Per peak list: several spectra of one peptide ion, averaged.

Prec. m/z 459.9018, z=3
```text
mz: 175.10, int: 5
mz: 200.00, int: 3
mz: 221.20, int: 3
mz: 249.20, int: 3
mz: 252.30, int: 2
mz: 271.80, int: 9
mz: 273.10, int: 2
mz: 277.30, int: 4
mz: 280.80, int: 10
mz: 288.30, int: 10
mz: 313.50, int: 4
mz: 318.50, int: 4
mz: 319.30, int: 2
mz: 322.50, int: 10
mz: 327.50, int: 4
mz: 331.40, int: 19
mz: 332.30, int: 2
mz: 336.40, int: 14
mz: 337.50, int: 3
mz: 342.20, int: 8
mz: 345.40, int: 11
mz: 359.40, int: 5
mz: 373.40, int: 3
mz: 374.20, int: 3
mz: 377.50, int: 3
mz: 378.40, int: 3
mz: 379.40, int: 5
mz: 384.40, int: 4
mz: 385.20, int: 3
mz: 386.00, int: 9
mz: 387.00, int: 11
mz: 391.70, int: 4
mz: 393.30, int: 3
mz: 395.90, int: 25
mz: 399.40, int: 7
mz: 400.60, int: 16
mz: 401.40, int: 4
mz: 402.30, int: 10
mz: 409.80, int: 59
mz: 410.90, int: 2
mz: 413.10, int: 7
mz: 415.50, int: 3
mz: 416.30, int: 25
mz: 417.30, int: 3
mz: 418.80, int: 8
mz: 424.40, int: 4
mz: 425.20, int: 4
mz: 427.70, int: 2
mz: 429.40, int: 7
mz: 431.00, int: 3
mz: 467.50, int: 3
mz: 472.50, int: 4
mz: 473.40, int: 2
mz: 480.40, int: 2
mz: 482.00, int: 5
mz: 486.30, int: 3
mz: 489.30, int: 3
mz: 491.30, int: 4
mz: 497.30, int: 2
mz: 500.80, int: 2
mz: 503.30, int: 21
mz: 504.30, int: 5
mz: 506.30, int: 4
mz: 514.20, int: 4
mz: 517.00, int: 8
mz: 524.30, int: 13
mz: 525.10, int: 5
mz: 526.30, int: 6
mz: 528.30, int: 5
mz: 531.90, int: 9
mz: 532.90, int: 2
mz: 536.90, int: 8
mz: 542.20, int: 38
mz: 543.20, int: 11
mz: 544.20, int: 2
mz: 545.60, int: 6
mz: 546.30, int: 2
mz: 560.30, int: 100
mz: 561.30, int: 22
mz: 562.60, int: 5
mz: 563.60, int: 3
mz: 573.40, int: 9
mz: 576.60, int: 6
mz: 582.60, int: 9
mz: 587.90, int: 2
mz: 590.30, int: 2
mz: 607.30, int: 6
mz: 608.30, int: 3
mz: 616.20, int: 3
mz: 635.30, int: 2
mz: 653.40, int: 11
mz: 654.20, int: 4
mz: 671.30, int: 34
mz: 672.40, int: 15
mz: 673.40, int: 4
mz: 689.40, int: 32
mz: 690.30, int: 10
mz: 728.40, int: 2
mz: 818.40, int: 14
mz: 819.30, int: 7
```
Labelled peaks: 175.10 = y1 +R; 288.30 = y2 +I; 416.30 = y3 +Q; 503.30 = y4 +S; 560.30 = y5 +G; 280.80 = y5++; 342.20 = b3 +FGH; 542.20 = b5 +VT; 271.80 = b5++; 818.40 = b7 +FE; 409.80 = b7++; 524.30 = b5-H2O; 536.90 = b10-H2O++; 336.40 = b6-H2O++ or y6-H2O++; 345.40 = y6++ or b6++; 689.40 = y6 or b6; 417.30 = y3 isotope; 504.30 = y4 isotope; 543.20 = b5 isotope; 561.30 = y5 isotope; 819.30 = b7 isotope
Best hit: FGHVTFEGSQIR (prob. 99%)
Source protein: Translocation and assembly module subunit TamA (tamA, P0ADE4)
Order not fixed by the main ion series: F1-H3, V4-T5, F6-E7

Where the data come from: Biological source: Escherichia coli. Which fragmentation method? CID. Expect fragment mass errors of up to 0.5 m/z.